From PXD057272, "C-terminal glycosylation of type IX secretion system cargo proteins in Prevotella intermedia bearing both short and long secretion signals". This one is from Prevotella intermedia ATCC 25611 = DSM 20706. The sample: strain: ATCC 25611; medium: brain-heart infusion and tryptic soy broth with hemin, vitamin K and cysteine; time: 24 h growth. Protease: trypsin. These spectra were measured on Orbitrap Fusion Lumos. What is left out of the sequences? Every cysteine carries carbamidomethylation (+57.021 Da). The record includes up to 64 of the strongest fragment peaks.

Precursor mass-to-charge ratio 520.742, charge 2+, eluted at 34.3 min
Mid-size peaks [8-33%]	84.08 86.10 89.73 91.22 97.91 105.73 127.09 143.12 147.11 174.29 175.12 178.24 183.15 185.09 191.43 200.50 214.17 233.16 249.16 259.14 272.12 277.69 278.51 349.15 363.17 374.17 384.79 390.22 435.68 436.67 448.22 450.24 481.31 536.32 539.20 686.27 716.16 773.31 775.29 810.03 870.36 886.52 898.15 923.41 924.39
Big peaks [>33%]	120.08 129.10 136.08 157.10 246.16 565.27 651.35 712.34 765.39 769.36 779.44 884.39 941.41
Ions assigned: 120.08 -> imm F, 129.10 -> a2, 157.10 -> b2, 175.12 -> y1, 246.16 -> y2, 272.12 -> b3, 565.27 -> y5, 712.34 -> y6, 769.36 -> y7, 884.39 -> y8, 923.41 -> y9-H2O, 941.41 -> y9
Leading candidate: VGDGFGFDAR
Est. probability: 99%
PTMs: none; Calculated mass: 1039.4723 Da; Explained intensity: 43%; Backbone bonds with an ion: 7 of 9; Measured neutral mass: 1039.469 Da